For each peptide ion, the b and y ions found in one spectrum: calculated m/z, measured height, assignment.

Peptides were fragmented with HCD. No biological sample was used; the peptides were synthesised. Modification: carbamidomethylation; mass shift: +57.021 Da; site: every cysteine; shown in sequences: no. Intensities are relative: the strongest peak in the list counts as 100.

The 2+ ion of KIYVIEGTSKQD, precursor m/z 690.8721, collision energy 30
• {1139.558, 100.0%} <y10>
• {877.426, 78.0%} <y8>
• {764.342, 60.0%} <y7>
• {635.299, 58.0%} <y6>
• {262.103, 56.0%} <y2>
• {1119.641, 48.0%} <b10>
• {504.318, 44.0%} <b4>
• {624.353, 42.0%} <b11^2>
• {242.186, 36.0%} <b2>
• {976.495, 34.0%} <y9>
• {617.402, 32.0%} <b5>
• {390.198, 26.0%} <y3>
• {477.230, 24.0%} <y4>
• {746.445, 24.0%} <b6>
• {405.250, 22.0%} <b3>
• {1252.642, 22.0%} <y11>
• {991.546, 20.0%} <b9>
• {904.514, 16.0%} <b8>
• {578.278, 12.0%} <y5>
• {560.324, 6.0%} <b10^2>

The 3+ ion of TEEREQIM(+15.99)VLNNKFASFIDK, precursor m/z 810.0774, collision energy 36
• {262.140, 100.0%} <y2>
• {147.113, 76.0%} <y1>
• {773.342, 49.0%} <b6>
• {886.427, 47.0%} <b7>
• {517.235, 36.0%} <b8^2>
• {827.430, 35.0%} <y7>
• {375.224, 33.0%} <y3>
• {1033.462, 32.0%} <b8>
• {1069.568, 16.0%} <y9>
• {1132.530, 16.0%} <b9>
• {609.324, 14.0%} <y5>
• {680.361, 14.0%} <y6>
• {1183.611, 14.0%} <y10>
• {231.098, 13.0%} <b2>
• {522.292, 10.0%} <y4>
• {955.525, 10.0%} <y8>
• {1395.763, 10.0%} <y12>

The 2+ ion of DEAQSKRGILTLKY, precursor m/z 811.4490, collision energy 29
• {720.912, 100.0%} <b13^2>
• {310.176, 40.0%} <y2>
• {1312.722, 24.0%} <b12>
• {656.865, 20.0%} <b12^2>
• {245.077, 17.0%} <b2>
• {1098.590, 16.0%} <b10>
• {753.936, 13.0%} <y13^2>
• {600.323, 12.0%} <b11^2>
• {689.414, 12.0%} <y12^2>
• {316.114, 8.0%} <b3>
• {423.260, 8.0%} <y3>
• {985.506, 8.0%} <b9>
• {1199.638, 8.0%} <b11>
• {524.308, 7.0%} <y4>
• {549.799, 5.0%} <b10^2>
• {815.401, 5.0%} <b7>
• {1178.726, 4.0%} <y10>
• {444.173, 3.0%} <b4>
• {493.257, 3.0%} <b9^2>
• {637.392, 3.0%} <y5>
• {182.081, 2.0%} <y1>
• {653.896, 2.0%} <y11^2>
• {963.599, 2.0%} <y8>
• {1091.693, 2.0%} <y9>
• {589.866, 1.0%} <y10^2>
• {807.497, 1.0%} <y7>
• {872.422, 1.0%} <b8>

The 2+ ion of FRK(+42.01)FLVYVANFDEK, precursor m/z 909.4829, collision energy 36
• {996.567, 100.0%} <b7>
• {833.503, 75.0%} <b6>
• {1542.810, 59.0%} <b12>
• {1280.715, 55.0%} <b10>
• {147.113, 50.0%} <y1>
• {734.435, 46.0%} <b5>
• {1095.635, 31.0%} <b8>
• {276.155, 25.0%} <y2>
• {1166.672, 23.0%} <b9>
• {538.251, 19.0%} <y4>
• {391.182, 17.0%} <y3>
• {498.787, 15.0%} <b7^2>
• {304.177, 14.0%} <b2>